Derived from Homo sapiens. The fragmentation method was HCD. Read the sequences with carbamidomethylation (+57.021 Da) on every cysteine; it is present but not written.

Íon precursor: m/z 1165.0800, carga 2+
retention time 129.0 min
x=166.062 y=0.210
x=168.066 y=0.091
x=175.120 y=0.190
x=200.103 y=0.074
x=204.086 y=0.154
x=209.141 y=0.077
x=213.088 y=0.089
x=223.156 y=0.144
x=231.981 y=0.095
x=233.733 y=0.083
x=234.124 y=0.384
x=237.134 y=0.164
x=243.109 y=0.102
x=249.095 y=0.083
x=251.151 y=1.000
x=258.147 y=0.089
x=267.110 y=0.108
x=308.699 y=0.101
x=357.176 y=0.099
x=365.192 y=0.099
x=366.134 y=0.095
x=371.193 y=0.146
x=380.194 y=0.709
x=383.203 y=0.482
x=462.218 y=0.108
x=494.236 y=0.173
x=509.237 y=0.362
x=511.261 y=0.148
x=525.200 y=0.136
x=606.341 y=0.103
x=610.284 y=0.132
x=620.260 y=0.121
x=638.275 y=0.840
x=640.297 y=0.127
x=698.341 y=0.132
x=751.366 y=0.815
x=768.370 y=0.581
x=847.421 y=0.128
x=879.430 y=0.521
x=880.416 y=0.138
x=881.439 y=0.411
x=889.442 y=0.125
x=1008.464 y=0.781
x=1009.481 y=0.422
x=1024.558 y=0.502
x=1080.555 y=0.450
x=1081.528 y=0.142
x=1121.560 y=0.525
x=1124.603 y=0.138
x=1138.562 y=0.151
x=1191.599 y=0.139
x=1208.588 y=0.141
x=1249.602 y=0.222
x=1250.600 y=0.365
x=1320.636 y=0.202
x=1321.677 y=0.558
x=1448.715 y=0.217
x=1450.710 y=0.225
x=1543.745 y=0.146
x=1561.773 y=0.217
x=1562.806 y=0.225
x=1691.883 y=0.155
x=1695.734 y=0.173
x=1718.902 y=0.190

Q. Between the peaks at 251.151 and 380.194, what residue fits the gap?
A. The gap amounts to 129.043; the matching residue is glutamate (E) at residue mass 129.043.

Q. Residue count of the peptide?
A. Residue count: 19.

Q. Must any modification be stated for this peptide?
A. No reportable modification.

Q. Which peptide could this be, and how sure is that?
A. LHEEEIQELQAQIQEQHVQ
Match confidence: high, 99%
Close rivals: none

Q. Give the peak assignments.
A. internal QA (200.10), internal HV-CO (209.14), a2 (223.16), internal HV (237.13), b2 (251.15), internal HE (267.11), y3-H2O (365.19), internal EIQ (371.19), b3 (380.19), y3 (383.20), y4-NH3 (494.24), b4 (509.24), y4 (511.26), a5 (610.28), b5-H2O (620.26), b5 (638.28), y5 (640.30), b6 (751.37), y6 (768.37), b7 (879.43), y7 (881.44), b8 (1008.46), y9 (1080.56), b9 (1121.56), y10-NH3 (1191.60), y10 (1208.59), b10 (1249.60), b11 (1320.64), y11 (1321.68), b12 (1448.72), y12 (1450.71), b13-H2O (1543.75), b13 (1561.77), y14 (1691.88)

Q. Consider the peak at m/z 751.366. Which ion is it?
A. The signal at m/z 751.366 corresponds to b6, namely the first 6 residues (LHEEEI), charge 1+.